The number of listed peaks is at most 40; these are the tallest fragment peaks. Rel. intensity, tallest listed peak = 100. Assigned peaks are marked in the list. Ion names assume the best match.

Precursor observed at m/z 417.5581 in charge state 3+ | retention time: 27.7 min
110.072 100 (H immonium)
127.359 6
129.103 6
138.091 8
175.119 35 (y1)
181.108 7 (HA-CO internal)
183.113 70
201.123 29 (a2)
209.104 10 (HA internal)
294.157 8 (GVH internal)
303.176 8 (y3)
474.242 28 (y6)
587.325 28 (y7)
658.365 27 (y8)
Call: EVAGVHALGGGGAR [0.90]
Theoretical neutral mass: 1249.6527 Da; Precursor mass error: -0.2 ppm; Intensity explained: 76%; Bond coverage: 5 of 13; Precursor neutral mass: 1249.652 Da; Order not shown by the fragments: E1-H6, G12-A13

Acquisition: The sample was taken from Microbacterium sp. LEw-1055. Sample conditions: strain: Viu22. Protein cleavage by trypsin. Acquisition instrument: Q Exactive HF.